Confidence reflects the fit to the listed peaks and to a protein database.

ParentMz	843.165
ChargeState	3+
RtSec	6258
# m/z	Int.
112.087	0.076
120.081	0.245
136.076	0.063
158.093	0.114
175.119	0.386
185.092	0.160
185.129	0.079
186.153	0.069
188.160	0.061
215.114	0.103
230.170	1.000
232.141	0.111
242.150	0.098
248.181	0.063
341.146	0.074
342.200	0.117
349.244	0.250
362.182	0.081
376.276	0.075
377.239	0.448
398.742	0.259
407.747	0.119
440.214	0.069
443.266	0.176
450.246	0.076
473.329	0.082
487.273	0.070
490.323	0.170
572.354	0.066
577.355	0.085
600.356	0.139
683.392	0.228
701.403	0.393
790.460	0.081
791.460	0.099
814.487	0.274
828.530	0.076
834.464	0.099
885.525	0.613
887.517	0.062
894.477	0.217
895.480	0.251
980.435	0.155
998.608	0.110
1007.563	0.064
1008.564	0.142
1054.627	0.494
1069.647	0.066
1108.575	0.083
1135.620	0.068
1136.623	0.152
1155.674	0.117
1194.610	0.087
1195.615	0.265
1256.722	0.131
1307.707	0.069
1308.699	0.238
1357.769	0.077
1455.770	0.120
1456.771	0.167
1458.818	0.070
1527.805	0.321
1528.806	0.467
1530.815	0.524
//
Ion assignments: 230.170 = cleaved tag, 885.525 = b7, 1054.627 = y9, 701.403 = b5, 175.119 = y1, 814.487 = b6, 683.392 = b5-18, 600.356 = b4, 1256.722 = y11, 1155.674 = y10, 158.093 = y1-17, 998.608 = b8, 242.150 = int AGL, 1357.769 = y12, 112.087 = imm R-17, 828.530 = y7, 341.146 = int PEN, 1458.818 = y13, 487.273 = b3, 440.214 = int PENV, 1069.647 = b9
Match: (tmt)-EAGLTLAIATTTTPENVLTLLR, probability 0.90
Mods: a TMT 6/10/11-plex tag on the N-terminus
Elemental formula: C109[13C]4H196N27[15N]O36
Intensity explained: 41%
Bonds covered: 13 of 21
Source protein: HAD-superfamily hydrolase subfamily IA, variant 3 (Synpcc7942_1885, Q31M04)
Residues: 114-135
Organism: Synechococcus elongatus
Precursor neutral mass: 2526.473 Da

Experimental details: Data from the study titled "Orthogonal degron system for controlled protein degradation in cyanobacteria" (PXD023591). The sample was taken from Synechococcus elongatus PCC 7942 = FACHB-805. Recorded for this sample: strain: PCC 7942; method: TMT labelling, nanoLC-MS/MS Q Exactive HF-X, HCD DDA; mixed conditions: uninduced, 2 h induced, 4 h induced degron system (3 replicates each). Enzyme: trypsin.